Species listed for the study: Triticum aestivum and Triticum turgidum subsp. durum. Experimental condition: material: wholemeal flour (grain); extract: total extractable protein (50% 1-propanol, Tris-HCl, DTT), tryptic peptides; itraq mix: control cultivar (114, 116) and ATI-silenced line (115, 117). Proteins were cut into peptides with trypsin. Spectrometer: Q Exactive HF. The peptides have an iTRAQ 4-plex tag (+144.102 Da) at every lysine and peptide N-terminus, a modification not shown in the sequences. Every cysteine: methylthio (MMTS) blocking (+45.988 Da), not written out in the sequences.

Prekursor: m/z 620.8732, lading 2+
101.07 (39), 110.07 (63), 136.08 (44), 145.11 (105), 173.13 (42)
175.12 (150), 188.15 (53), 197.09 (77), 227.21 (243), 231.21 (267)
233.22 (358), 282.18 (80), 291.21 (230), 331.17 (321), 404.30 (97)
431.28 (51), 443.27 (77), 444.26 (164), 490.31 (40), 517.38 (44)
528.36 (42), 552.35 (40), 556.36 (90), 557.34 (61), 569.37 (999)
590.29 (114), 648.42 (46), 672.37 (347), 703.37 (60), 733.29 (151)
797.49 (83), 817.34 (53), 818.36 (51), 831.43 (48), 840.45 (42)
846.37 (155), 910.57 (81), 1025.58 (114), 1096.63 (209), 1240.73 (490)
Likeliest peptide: ADILDPALLR
Estimated probability: 0.50
Could also be: ADIIDPALLR (confidence 0.50)
Leucine and isoleucine cannot be told apart here.
Measured neutral mass: 1239.732 Da
Peak identities, assuming the first: 145.11 -> cleaved tag; 175.12 -> y(1); 188.15 -> a(1); 282.18 -> internal PAL; 331.17 -> b(2); 444.26 -> b(3); 552.35 -> y(5)-17; 557.34 -> b(4); 569.37 -> y(5); 672.37 -> b(5); 797.49 -> y(7); 840.45 -> b(7); 910.57 -> y(8); 1025.58 -> y(9); 1240.73 -> parent